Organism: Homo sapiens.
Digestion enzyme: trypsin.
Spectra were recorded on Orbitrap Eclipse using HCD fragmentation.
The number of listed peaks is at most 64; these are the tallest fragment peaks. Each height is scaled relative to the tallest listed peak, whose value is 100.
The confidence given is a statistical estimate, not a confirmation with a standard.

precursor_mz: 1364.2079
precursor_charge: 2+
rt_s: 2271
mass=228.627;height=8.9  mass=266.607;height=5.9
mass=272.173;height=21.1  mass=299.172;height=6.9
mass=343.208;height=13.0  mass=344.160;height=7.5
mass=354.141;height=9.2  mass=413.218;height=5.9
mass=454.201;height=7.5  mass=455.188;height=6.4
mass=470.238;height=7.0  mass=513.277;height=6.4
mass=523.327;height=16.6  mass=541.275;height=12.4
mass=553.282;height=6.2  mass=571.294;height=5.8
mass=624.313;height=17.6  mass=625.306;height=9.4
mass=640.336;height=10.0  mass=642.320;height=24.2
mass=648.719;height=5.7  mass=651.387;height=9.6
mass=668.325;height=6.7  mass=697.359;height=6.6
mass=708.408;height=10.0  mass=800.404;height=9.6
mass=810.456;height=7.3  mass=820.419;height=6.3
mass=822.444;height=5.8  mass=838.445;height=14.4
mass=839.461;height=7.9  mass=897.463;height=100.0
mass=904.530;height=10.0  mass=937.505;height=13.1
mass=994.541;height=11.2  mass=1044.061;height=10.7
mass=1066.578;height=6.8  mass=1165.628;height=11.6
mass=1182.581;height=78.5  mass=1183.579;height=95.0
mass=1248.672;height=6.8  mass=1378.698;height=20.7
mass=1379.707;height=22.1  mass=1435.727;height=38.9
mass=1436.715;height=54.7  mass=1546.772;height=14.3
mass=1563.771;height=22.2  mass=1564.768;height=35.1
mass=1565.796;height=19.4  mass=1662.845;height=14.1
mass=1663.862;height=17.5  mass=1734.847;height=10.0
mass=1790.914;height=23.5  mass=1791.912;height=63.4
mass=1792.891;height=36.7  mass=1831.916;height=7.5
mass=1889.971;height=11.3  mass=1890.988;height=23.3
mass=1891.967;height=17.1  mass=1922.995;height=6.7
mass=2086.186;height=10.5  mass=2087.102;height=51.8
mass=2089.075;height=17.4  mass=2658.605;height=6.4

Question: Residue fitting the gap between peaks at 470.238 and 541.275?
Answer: Delta = 71.037; match: alanine (A) (residue mass 71.037).

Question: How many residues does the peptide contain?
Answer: Peptide length = 29 residues.

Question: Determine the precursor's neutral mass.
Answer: 2726.401 Da, from (m/z − 1.00728) × 2.

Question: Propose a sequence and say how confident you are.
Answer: AVQGGGATPVVGAVQGPVPGMPPMTQAPR - very strong, 99%

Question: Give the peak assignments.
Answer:
272.173	y2
299.172	b3
343.208	y3
413.218	b5
470.238	b6
513.277	a7
523.327	internal PVVGAV
541.275	b7
624.313	b8-H2O
625.306	b8-NH3
642.320	b8
800.404	y7
820.419	b10-H2O
838.445	b10
897.463	y8
937.505	b11
994.541	b12
1182.581	y11
1183.579	y11 isotope
1378.698	y13
1379.707	y13 isotope
1435.727	y14
1546.772	y15-NH3
1563.771	y15
1564.768	y15 isotope
1662.845	y16
1663.862	y16 isotope
1790.914	y18
1889.971	y19
1890.988	y19 isotope

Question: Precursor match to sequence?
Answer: The m/z should be 1364.2071 in theory, so the error is +0.6 ppm.

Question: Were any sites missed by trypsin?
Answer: None were missed.